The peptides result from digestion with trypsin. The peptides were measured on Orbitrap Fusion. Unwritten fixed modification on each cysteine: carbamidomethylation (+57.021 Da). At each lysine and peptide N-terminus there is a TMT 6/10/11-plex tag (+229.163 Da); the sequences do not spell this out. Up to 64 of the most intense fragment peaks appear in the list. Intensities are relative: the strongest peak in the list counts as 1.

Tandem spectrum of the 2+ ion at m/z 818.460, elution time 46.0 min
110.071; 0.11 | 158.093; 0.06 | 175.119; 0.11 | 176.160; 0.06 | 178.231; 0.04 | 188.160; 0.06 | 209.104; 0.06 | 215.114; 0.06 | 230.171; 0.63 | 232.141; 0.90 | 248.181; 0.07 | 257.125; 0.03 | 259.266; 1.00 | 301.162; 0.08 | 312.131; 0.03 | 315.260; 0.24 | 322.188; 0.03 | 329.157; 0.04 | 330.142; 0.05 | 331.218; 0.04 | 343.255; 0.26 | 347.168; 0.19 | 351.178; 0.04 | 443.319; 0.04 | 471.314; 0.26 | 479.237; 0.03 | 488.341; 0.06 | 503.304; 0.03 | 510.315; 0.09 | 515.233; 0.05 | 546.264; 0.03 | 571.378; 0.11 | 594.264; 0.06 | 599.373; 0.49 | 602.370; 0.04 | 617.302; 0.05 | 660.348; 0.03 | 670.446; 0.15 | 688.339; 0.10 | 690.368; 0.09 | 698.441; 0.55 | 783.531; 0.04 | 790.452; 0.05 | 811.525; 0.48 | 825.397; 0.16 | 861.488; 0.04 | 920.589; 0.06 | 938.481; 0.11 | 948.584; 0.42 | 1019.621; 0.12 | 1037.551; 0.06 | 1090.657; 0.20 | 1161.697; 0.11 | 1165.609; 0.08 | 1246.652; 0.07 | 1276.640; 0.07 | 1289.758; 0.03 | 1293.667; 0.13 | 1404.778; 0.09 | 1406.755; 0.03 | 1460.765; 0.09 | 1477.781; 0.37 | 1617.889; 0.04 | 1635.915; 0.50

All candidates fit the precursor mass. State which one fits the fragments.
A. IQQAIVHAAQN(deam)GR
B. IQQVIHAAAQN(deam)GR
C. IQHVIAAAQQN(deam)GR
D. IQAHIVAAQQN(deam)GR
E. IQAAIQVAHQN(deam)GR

B, IQQVIHAAAQN(deam)GR. Matching the b and y ions to the spectrum gives 17 for A, 23 for B, 10 for C, 10 for D and 10 for E.

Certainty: 99%
Fragment assignments: 175.119: y1, 232.141: y2, 347.168: y3, 546.264: y5, 617.302: y6, 688.339: y7, 825.397: y8, 938.481: y9, 1037.551: y10, 1165.609: y11, 1293.667: y12, 343.255: b1, 471.314: b2, 599.373: b3, 698.441: b4, 811.525: b5, 948.584: b6, 1019.621: b7, 510.315: b7++, 1090.657: b8, 1161.697: b9, 1289.758: b10, 1404.778: b11, 158.093: y1-NH3, 215.114: y2-NH3, 329.157: y3-H2O, 330.142: y3-NH3, 1276.640: y12-NH3, 315.260: a1, 443.319: a2, 571.378: a3, 670.446: a4, 783.531: a5, 920.589: a6, 1635.915: prec, 209.104: internal HA, 257.125: internal QQ, 322.188: internal IHA, 351.178: internal HAAA, 110.071: immonium H, 230.171: intact tag